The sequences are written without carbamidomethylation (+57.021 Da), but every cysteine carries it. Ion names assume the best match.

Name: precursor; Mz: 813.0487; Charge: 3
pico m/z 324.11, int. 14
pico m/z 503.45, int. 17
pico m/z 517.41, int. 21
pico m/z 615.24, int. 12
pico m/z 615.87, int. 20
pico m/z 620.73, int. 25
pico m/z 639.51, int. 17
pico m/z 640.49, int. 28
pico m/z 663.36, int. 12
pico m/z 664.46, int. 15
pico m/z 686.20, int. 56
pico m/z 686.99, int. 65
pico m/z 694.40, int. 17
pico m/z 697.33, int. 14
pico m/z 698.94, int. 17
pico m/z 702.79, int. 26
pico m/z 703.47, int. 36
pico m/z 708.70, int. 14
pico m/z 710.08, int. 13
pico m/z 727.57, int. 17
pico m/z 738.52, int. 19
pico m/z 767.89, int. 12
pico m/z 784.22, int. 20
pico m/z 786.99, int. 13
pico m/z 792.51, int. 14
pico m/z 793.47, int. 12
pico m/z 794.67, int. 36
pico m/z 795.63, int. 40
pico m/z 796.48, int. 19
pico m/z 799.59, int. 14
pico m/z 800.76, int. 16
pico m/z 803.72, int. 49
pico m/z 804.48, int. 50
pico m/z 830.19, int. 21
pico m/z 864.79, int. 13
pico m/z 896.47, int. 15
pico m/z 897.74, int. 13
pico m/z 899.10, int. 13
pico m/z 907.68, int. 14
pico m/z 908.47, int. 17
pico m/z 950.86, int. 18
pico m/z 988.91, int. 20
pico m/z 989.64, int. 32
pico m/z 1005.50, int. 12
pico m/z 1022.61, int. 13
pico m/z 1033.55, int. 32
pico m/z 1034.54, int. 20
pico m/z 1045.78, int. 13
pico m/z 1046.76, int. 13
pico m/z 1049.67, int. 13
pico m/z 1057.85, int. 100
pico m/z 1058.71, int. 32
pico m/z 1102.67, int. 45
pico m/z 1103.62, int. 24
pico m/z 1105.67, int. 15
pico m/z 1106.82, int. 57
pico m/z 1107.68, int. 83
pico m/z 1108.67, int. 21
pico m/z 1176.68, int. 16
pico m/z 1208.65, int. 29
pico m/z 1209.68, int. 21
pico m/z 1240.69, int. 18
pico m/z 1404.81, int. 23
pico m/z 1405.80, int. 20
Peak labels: 908.47: y7, 1022.61: y8 +N, 1208.65: y9 +W, 1404.81: y11 +PV, 702.79: y11²⁺, 907.68: y15²⁺, 988.91: y16²⁺ +Y, 1057.85: y17²⁺ +H, 1106.82: y18²⁺ +V, 784.22: y19³⁺ +H, 324.11: b3 +SHV, 896.47: b8, 1033.55: b9 +H, 517.41: b9²⁺, 615.24: b11²⁺ +PV, 708.70: b12²⁺ +W, 830.19: b14²⁺ +NE, 950.86: b16²⁺ +EI, 738.52: b6 or y18³⁺, 1005.50: y8-NH3 or a9, 1034.54: b9 M+1, 1209.68: y9 M+1, 1405.80: y11 M+1
Hits:
* SHVHYNTGHPVWNEEINFTR (confidence 99%)
PTMs: none
Formula: C109H153N33O32
Monoisotopic mass: 2436.1359 Da
Intensity explained: 36%
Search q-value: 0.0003
Organism: Chlamydomonas reinhardtii
Order taken from the database: N6-G8, P10-V11, E15-I16, N17-R20

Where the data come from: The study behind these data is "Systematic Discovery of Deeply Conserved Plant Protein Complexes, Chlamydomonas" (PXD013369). The sample analysed here came from Chlamydomonas reinhardtii. The sample: run type: fraction series; strain: UTEX 2337 (cell wall-less); material: whole cells; extract: nuclear extract (CelLytic PN kit); method: size exclusion fractionation (BioSep-SEC-s4000), Orbitrap Fusion; fraction: 34. Digestion protease: trypsin. The fragment scans are low resolution (about ±0.5 m/z).